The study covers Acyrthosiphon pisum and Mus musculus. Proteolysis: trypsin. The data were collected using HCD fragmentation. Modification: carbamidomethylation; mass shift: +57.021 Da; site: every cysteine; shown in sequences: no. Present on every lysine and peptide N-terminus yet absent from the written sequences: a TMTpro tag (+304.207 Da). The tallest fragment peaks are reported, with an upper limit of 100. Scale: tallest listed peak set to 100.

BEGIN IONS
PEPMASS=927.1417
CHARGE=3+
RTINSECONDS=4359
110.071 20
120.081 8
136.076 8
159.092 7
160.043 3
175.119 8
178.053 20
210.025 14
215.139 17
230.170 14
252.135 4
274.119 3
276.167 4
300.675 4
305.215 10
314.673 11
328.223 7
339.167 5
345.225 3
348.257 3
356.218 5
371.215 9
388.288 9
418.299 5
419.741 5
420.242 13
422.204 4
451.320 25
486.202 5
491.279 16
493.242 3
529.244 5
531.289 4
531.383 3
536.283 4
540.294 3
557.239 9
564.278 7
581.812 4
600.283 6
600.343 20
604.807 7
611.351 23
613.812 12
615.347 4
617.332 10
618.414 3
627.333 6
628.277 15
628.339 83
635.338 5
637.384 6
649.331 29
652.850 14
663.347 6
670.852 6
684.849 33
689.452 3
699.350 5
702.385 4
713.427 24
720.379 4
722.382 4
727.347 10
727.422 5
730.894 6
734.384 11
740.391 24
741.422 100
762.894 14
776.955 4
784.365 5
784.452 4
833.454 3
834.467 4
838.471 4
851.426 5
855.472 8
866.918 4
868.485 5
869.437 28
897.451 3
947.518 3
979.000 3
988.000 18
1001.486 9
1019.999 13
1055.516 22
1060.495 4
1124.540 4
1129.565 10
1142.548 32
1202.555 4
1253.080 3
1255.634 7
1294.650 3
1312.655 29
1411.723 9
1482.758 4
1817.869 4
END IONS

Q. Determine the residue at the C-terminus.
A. K, that is, lysine.

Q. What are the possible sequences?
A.
#1 DAHLPPGSM[+15.9949]AAVGLSWEECK (99%)

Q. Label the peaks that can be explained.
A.
- y1, 451.320
- y2, 611.351
- y3, 740.391
- y4, 869.437
- y5, 1055.516
- y6, 1142.548
- y7, 1255.634
- y8, 1312.655
- y9, 1411.723
- y10, 1482.758
- y16++, 1019.999
- b1, 420.242
- b2, 491.279
- b3, 628.339
- b3++, 314.673
- b4, 741.422
- b4++, 371.215
- b5, 838.471
- b5++, 419.741
- b8++, 540.294
- b9++, 613.812
- b10++, 649.331
- b11++, 684.849
- b12++, 734.384
- b13++, 762.894
- y3-H2O, 722.382
- y4-H2O, 851.426
- y6-H2O, 1124.540
- y8-H2O, 1294.650
- y16-CH4SO++, 988.000
- b8-H2O++, 531.289
- b9-H2O++, 604.807
- a3, 600.343
- a4, 713.427
- PPG internal, 252.135
- SW internal, 274.119
- PPGS internal, 339.167
- PPGSM[+15.9949] internal, 486.202
- PPGSM[+15.9949]A internal, 557.239
- imm H, 110.071
- imm W, 159.092
- whole tag, 305.215

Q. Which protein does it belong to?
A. Fatty acid synthase (Fasn, P19096, Mus musculus), residues 612 to 631.

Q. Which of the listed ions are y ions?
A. y1, y2, y3, y4, y5, y6, y7, y8, y9, y10 and y16.

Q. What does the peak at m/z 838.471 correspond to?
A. The signal at m/z 838.471 corresponds to b5, namely the first 5 residues (DAHLP), charge 1+.

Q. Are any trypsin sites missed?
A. No, none.